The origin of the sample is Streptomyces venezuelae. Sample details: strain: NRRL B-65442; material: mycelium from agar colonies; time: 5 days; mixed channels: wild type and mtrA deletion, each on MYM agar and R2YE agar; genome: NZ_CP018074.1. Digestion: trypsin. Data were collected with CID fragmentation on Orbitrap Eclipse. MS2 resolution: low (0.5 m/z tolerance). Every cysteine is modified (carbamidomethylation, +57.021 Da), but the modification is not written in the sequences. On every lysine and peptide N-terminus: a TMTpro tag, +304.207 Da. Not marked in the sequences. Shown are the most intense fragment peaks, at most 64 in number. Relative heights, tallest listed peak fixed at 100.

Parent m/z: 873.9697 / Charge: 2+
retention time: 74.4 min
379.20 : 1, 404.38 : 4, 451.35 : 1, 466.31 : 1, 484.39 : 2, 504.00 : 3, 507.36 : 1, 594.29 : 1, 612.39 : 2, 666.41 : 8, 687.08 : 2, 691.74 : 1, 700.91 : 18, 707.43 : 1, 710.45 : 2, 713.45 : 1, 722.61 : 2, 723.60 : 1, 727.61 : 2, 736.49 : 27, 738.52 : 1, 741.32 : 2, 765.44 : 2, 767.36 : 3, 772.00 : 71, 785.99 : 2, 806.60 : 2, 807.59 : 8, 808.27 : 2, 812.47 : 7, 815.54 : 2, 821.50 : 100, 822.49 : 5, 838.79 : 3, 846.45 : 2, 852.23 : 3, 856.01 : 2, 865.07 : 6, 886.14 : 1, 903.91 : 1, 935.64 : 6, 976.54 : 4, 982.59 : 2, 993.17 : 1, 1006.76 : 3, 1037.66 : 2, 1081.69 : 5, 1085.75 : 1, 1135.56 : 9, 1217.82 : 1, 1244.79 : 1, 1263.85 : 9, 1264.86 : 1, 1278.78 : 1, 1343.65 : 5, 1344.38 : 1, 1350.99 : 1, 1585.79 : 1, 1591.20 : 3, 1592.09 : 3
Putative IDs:
1. VFDVGIAEQHAAVS, 0.99
Modifications: only the fixed ones; Theoretical neutral mass: 1745.9273 Da; Precursor error: -1.4 ppm; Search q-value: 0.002; Protein match: 1-deoxy-D-xylulose-5-phosphate synthase (dxs, A0A5P2AMF1); Order not fixed by the main ion series: F2-D3, G5-I6
Fragment annotation: 404.38 -> b(1) | 484.39 -> y(5) | 612.39 -> y(6) | 666.41 -> b(3) | 700.91 -> b(10)^2+ | 736.49 -> b(11)^2+ | 765.44 -> b(4) | 772.00 -> b(12)^2+ | 812.47 -> y(8) | 821.50 -> b(13)^2+ | 865.07 -> prec-18^2+ | 935.64 -> b(6) | 1006.76 -> b(7) | 1081.69 -> y(11) | 1135.56 -> b(8) | 1263.85 -> b(9) | 1264.86 -> b(9) isotope | 1343.65 -> y(13)